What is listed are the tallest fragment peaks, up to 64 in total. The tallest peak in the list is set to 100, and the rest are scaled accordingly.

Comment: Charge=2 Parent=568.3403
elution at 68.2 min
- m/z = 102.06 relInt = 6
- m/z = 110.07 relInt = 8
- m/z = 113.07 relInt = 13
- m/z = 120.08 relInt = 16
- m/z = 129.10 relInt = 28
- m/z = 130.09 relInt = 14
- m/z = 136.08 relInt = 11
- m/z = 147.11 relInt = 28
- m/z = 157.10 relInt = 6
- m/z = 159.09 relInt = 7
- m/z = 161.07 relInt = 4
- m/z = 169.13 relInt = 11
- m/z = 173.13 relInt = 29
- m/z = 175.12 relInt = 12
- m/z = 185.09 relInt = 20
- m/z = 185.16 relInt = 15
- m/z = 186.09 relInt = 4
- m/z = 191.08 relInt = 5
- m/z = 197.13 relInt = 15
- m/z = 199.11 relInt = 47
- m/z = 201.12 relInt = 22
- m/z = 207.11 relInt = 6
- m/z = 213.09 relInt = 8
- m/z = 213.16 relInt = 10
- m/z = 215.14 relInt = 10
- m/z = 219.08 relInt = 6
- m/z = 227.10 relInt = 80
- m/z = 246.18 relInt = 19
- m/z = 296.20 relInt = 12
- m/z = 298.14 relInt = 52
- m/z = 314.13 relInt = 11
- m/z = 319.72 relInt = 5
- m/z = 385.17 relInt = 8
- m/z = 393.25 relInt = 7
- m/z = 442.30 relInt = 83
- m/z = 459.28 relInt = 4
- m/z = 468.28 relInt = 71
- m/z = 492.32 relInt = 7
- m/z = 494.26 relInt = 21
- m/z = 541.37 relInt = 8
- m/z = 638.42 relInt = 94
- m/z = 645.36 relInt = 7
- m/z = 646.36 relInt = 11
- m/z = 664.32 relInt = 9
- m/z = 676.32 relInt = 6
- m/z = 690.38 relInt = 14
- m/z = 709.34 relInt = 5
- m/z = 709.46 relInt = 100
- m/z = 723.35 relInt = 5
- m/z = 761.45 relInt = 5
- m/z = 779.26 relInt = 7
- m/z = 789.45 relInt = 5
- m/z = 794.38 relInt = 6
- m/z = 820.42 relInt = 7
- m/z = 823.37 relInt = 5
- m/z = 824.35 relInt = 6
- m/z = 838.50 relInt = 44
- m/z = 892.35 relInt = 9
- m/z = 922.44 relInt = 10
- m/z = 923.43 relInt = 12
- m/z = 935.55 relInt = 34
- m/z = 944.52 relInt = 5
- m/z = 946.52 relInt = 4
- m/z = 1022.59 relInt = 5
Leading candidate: ISPEAPVPVVK
Confidence: 0.99
Could also be: -
Formula: C53H90N12O15
Matched intensity: 77%
Protein's organism: Vibrio cholerae
Precursor neutral mass: 1134.666 Da
Order not fixed by the main ion series: P8-V9
Assigned peaks:
102.06	immonium E
129.10	y1-H2O+
130.09	y1-NH3+
147.11	y1+
157.10	internal SP-CO
169.13	internal PV-CO
173.13	a2+
185.09	internal SP
197.13	internal PV
199.11	internal PE-CO
201.12	b2+
227.10	internal PE
246.18	y2+
296.20	internal VPV
298.14	internal PEA
314.13	internal SPE
319.72	y6++
385.17	internal SPEA
393.25	internal PVPV
442.30	y4+
459.28	y9-H2O++
468.28	y9++
492.32	internal PVPVV
494.26	internal PEAPV
541.37	y5+
638.42	y6+
709.46	y7+
838.50	y8+
935.55	y9+
1022.59	y10+

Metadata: The sample was taken from Vibrio cholerae O1 biovar El Tor str. N16961. The sample: material: cell lysate immunoprecipitate; genotype: wild type with empty vector control; treatment: anti-FLAG pull-down; medium: LB; time: mid-log phase. The sample was digested using trypsin. Mass spectrometer Q Exactive Plus, fragmentation HCD.